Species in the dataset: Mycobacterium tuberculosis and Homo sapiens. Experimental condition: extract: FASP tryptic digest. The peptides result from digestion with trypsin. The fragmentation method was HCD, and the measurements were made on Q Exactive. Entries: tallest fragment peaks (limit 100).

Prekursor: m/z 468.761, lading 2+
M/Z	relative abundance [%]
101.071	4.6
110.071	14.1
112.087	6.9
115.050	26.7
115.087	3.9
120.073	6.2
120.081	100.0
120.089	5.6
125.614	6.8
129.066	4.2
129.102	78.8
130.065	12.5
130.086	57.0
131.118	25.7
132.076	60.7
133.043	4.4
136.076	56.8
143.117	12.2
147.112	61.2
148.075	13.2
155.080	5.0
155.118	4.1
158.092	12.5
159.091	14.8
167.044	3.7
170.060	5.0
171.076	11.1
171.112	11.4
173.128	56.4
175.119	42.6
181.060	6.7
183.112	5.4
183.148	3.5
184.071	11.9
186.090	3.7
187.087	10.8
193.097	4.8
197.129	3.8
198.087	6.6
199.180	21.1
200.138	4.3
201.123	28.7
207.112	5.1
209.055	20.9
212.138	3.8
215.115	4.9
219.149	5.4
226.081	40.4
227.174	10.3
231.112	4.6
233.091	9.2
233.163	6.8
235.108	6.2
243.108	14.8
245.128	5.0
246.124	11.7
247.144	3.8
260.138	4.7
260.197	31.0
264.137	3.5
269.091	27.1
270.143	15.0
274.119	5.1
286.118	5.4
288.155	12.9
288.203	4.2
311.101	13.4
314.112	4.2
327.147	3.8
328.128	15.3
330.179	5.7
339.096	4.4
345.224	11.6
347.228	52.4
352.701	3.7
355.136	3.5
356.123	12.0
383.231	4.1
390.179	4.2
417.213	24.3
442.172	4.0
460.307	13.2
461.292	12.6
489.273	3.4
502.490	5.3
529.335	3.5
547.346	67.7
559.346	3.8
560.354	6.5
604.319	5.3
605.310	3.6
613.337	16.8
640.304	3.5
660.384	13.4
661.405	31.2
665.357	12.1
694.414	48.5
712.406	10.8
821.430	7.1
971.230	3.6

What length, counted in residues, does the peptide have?
Its length is 8 residues.

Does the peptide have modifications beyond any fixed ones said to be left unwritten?
The answer is no.

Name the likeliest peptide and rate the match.
NQFSLKLS
Posterior probability: 95%

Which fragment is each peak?
immonium Q (101.07), immonium F (120.08), y2-18 (201.12), a2 (215.12), b2-17 (226.08), b2 (243.11), y3 (347.23), b3 (390.18), y4 (460.31), y5-18 (529.34), y5 (547.35), y6 (694.41)